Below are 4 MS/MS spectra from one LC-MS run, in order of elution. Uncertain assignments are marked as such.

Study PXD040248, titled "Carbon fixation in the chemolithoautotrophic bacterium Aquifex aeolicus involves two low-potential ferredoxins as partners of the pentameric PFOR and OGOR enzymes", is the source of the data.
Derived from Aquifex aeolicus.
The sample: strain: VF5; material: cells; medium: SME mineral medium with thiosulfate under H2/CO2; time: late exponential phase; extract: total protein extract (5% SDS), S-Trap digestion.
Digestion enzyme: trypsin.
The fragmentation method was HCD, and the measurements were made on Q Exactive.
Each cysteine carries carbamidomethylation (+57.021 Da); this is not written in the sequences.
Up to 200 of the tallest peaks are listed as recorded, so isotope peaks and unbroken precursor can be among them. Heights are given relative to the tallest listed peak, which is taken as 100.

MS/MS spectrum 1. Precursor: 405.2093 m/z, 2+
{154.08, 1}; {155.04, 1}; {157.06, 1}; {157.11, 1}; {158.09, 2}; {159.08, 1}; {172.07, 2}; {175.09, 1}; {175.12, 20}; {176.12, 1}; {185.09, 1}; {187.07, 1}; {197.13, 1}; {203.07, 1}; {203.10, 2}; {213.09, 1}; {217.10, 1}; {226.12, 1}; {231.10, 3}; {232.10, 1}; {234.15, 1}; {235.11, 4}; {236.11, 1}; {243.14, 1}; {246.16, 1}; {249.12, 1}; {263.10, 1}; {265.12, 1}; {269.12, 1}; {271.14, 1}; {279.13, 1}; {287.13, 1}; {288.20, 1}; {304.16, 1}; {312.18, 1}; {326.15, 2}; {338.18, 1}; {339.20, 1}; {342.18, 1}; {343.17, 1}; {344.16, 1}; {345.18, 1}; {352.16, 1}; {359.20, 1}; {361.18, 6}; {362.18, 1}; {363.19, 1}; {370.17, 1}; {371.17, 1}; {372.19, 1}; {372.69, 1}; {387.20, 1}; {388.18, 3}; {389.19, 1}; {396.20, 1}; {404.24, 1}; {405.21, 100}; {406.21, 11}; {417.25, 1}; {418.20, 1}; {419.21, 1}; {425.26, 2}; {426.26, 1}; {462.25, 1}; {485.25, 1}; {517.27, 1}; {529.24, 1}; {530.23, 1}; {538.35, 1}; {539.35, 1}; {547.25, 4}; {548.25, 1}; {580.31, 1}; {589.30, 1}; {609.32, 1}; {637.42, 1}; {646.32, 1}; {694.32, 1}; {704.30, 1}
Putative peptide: unassigned

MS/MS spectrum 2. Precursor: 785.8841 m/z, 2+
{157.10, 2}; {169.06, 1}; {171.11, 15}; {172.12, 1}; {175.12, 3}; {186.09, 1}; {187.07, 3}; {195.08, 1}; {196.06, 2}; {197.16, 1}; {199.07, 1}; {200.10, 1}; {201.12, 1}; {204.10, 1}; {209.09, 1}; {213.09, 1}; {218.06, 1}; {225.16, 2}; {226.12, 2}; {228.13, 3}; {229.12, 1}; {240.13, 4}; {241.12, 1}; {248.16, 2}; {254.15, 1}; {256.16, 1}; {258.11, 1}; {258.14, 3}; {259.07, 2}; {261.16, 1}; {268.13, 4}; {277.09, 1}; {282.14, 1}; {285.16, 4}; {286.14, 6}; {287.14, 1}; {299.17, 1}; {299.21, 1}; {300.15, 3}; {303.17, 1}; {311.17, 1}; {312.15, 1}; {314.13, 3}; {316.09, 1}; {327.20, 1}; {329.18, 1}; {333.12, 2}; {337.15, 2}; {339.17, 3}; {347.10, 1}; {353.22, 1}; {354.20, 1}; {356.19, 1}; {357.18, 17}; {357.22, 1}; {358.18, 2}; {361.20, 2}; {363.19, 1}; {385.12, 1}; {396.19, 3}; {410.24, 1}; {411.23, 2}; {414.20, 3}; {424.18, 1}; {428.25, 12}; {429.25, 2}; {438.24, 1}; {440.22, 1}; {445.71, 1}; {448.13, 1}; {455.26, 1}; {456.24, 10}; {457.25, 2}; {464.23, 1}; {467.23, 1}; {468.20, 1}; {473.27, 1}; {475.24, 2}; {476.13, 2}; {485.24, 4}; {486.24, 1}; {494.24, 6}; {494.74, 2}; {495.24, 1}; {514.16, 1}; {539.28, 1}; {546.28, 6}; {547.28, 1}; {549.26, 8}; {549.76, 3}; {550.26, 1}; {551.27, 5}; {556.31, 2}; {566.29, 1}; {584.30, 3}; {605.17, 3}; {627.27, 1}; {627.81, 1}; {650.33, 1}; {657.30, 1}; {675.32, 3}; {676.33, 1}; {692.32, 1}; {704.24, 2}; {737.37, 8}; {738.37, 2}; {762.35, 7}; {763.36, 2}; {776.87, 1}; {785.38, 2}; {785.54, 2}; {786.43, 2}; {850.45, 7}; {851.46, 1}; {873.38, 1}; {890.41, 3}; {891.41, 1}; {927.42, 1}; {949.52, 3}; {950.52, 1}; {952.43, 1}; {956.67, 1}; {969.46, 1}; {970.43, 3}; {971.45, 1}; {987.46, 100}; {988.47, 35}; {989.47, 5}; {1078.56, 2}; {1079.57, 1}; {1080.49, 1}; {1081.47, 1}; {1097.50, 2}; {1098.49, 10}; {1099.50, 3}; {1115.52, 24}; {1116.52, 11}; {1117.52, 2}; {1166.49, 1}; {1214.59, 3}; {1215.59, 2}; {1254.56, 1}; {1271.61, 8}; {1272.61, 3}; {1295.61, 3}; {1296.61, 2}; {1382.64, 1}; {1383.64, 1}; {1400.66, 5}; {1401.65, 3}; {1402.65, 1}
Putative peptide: none found
A peptide near this m/z would explain some peaks: EM[Oxidation]GCEVISVSTDTK [z=2] - y2+ 248.16, b2+ 277.09, y3+ 363.19, y4+ 464.23, y5+ 551.27, y7+ 737.37, y8+ 850.45, y9+ 949.52, y10+ 1078.56, y12+ 1295.61

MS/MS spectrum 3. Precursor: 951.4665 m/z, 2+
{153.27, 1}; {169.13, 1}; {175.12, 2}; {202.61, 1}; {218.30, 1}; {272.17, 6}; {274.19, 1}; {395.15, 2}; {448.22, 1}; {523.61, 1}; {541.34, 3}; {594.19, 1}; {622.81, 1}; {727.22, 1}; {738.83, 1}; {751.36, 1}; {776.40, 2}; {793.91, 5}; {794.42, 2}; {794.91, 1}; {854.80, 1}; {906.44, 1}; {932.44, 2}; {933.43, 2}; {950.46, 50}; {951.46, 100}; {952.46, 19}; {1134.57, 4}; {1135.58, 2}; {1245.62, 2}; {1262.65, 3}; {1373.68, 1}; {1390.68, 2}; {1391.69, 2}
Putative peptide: unassigned

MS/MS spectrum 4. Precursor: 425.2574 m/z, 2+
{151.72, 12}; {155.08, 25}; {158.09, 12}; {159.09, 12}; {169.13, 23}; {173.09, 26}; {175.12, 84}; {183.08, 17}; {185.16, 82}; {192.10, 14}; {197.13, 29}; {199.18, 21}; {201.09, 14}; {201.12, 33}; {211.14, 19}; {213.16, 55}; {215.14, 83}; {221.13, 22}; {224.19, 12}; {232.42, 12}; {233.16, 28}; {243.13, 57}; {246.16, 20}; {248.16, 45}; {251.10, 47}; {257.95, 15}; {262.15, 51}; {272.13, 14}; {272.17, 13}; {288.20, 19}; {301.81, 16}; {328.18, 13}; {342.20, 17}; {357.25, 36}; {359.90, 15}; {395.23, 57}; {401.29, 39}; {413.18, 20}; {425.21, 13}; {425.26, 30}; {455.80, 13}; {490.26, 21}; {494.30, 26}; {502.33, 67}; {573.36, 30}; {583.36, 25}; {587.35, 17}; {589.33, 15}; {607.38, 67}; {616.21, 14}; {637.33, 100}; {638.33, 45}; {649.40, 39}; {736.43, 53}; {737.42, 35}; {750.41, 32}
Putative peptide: IELVFTK, 90%
Theoretical neutral mass: 848.5008 Da | Precursor error: -0.6 ppm | Intensity explained: 25%
Assigned peaks: [(215.14, "a2+"), (607.38, "y5+"), (243.13, "b2+"), (395.23, "y3+"), (736.43, "y6+"), (248.16, "y2+"), (737.42, "y6+ M+1"), (494.30, "y4+"), (342.20, "int(ELV)")]